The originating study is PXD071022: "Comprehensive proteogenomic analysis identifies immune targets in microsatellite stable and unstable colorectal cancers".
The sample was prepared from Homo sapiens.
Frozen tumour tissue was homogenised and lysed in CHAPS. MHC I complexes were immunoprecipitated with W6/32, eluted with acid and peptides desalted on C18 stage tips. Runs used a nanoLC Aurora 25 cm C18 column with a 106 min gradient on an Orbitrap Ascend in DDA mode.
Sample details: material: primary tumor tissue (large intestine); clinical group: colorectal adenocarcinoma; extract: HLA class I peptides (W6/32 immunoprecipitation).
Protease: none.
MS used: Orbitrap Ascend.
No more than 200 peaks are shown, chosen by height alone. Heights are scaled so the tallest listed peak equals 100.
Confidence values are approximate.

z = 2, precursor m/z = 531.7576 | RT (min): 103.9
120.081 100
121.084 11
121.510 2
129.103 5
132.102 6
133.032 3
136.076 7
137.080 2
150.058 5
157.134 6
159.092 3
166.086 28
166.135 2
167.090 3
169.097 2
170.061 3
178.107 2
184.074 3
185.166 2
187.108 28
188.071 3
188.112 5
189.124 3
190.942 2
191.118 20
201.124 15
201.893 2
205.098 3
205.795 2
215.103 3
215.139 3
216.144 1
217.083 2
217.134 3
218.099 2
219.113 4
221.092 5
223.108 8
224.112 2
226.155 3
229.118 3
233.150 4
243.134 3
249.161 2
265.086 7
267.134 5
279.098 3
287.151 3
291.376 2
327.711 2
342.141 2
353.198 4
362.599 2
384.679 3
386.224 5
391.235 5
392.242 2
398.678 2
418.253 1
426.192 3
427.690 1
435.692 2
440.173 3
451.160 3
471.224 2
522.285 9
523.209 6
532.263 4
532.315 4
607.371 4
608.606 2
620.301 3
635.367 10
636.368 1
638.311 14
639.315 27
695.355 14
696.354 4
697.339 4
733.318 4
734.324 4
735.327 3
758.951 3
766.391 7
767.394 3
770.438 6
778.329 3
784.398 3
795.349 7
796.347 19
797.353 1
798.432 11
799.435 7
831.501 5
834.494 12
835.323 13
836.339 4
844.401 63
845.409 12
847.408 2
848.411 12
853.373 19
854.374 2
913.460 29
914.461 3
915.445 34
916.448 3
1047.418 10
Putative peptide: FAFRIYDM (confident, 99%)
Mods: none
Chemical formula: C51H71N11O12S
Error: +0.2 ppm
Matched intensity: 45%
Protein match: Calcineurin subunit B type 1 (PPP3R1, P63098)
Protein's organism: Homo sapiens
Peak labels: y(1) = 150.058 | y(2) = 265.086 | y(5) = 697.339 | y(6) = 844.401 | y(7) = 915.445 | b(2) = 219.113 | b(4) = 522.285 | b(5) = 635.367 | b(6) = 798.432 | b(7) = 913.460 | a(2) = 191.118 | a(5) = 607.371 | a(6) = 770.438 | int. YD = 279.098 | F immonium = 120.081 | Y immonium = 136.076 | F immonium M+1 = 121.084 | Y immonium M+1 = 137.080 | b(5) M+1 = 636.368 | b(6) M+1 = 799.435 | y(6) M+1 = 845.409 | b(7) M+1 = 914.461 | y(7) M+1 = 916.448